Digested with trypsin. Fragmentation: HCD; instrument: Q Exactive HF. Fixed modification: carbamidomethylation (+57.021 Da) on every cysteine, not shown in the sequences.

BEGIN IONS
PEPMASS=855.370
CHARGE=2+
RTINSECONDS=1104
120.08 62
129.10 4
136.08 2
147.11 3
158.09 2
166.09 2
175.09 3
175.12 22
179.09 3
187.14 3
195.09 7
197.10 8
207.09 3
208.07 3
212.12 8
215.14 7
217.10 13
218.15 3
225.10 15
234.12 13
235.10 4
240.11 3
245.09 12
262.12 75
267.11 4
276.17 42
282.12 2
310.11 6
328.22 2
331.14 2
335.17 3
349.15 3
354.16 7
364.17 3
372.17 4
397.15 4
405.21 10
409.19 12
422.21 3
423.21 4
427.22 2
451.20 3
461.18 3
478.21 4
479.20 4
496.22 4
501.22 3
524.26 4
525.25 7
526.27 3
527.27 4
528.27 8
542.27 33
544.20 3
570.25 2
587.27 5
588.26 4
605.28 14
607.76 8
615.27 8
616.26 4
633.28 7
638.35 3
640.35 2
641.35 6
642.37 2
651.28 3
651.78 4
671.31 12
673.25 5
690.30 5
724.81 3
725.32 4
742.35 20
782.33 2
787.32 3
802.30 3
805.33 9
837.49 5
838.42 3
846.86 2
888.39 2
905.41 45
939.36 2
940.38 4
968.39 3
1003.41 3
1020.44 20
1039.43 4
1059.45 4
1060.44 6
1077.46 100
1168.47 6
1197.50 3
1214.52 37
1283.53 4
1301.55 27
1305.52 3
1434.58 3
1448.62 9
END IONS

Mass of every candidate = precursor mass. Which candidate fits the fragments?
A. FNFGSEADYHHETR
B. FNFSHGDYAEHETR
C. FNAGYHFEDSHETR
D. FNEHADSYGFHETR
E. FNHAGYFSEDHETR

B

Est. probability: 99%
Assignments: imm F = 120.08; imm Y = 136.08; y1-NH3 = 158.09; y1 = 175.12; internal-HG = 195.09; internal-SH-CO = 197.10; internal-SH-H2O = 207.09; internal-SH = 225.10; a2 = 234.12; b2-NH3 = 245.09; b2 = 262.12; internal-EH = 267.11; y2 = 276.17; internal-SHG = 282.12; internal-HGD = 310.11; internal-NFS-H2O = 331.14; internal-NFS = 349.15; internal-FSH-H2O = 354.16; internal-FSH = 372.17; internal-SHGD = 397.15; y3 = 405.21; b3 = 409.19; b4-H2O = 478.21; b4-NH3 = 479.20; b4 = 496.22; y4-H2O = 524.26; y4 = 542.27; a5 = 605.28; y10^2 = 607.76; b5-H2O = 615.27; b5 = 633.28; y11^2 = 651.28; y11^2+i = 651.78; y5 = 671.31; b6 = 690.30; y12^2 = 724.81; y6-NH3 = 725.32; y6 = 742.35; b7-H2O = 787.32; b7 = 805.33; p-NH3^2 = 846.86; y7-NH3 = 888.39; y7 = 905.41; b8 = 968.39; y8-NH3 = 1003.41; y8 = 1020.44; b9 = 1039.43; y9-H2O = 1059.45; y9-NH3 = 1060.44; y9 = 1077.46; b10 = 1168.47; y10-NH3 = 1197.50; y10 = 1214.52; y11-H2O = 1283.53; y11 = 1301.55; b11 = 1305.52; b12 = 1434.58; y12 = 1448.62